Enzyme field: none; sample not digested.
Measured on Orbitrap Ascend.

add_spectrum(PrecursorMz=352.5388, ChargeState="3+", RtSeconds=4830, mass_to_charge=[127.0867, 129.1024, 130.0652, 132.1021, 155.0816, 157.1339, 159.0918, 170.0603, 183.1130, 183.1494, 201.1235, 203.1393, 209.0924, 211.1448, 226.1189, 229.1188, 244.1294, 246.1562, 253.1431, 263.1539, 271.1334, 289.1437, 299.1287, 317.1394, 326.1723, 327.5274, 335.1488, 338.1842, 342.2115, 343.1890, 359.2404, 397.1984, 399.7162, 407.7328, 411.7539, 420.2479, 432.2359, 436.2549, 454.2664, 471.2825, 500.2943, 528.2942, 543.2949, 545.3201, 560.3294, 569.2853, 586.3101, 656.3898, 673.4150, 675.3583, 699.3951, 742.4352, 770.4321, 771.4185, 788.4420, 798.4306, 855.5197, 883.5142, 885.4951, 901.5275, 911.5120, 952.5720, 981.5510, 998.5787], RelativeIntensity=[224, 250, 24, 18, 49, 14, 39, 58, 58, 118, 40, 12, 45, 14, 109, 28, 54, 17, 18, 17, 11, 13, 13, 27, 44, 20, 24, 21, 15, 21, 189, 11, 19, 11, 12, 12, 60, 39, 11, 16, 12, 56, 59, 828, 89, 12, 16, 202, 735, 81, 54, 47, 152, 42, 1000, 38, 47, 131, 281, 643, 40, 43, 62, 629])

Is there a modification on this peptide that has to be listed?
No modifications to list.

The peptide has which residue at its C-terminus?
Leucine or isoleucine, symbol L/I.

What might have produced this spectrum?
GPLDKWRAL
Confidence: near certain

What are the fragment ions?
y1 at 132.1021, y2 at 203.1393, y3 at 359.2404, y4 at 545.3201, y5 at 673.4150, y6 at 788.4420, y7 at 901.5275, y8 at 998.5787, b2 at 155.0816, y3-NH3 at 342.2115, y4-NH3 at 528.2942, y5-NH3 at 656.3898, y6-H2O at 770.4321, y6-NH3 at 771.4185, y7-H2O at 883.5142, y8-NH3 at 981.5510, a2 at 127.0867, int PL-CO at 183.1494, int LD-CO at 201.1235, int PL at 211.1448, int LD at 229.1188, int DK at 244.1294, int PLD at 326.1723, int WR at 343.1890, int PLDK at 454.2664, int KWR at 471.2825, int LDKW at 543.2949, int DKWR at 586.3101, imm(W) at 159.0918

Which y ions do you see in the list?
y1, y2, y3, y4, y5, y6, y7 and y8.

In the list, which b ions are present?
b2.